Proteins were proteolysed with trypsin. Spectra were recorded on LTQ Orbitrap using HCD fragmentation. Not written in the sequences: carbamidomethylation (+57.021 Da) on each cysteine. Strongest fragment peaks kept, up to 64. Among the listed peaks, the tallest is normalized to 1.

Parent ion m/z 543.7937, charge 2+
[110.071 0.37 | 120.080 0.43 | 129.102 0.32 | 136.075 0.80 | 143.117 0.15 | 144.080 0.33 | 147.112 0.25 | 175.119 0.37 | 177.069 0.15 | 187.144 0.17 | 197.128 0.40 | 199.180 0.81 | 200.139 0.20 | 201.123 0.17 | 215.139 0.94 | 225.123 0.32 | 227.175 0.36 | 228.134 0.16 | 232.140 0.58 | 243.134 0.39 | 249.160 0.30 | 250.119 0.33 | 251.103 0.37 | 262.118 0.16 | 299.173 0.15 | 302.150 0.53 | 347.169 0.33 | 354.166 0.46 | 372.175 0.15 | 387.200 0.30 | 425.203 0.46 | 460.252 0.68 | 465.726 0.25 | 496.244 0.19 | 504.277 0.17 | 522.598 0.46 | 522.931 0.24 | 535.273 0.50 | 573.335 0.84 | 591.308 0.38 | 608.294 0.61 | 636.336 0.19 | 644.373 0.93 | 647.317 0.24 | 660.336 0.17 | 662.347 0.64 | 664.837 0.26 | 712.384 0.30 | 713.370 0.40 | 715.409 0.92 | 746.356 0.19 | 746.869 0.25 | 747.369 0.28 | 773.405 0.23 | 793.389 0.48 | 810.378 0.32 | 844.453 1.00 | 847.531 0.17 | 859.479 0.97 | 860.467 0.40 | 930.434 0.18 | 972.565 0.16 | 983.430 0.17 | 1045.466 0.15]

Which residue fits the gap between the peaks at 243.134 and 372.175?
A gap of 129.041 fits glutamate (E), residue mass 129.043.

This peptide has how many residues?
Its length is 10 residues.

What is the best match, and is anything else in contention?
#1 ELEAALLDGR (99%)

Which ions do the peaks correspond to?
y(1) = 175.119; y(2) = 232.140; y(3) = 347.169; y(4) = 460.252; y(5) = 573.335; y(6) = 644.373; y(7) = 715.409; y(8) = 844.453; b(2) = 243.134; b(3) = 372.175; b(2)-H2O = 225.123; b(3)-H2O = 354.166; b(4)-H2O = 425.203; b(5)-H2O = 496.244; a(2) = 215.139
Apparently also in the isolation window: M(+15.99)GPLGLDHMASSIER/3 at m/z 543.93, with y(4) = 504.277; y(5) = 591.308; y(6) = 662.347; y(7) = 793.389; y(9) = 1045.466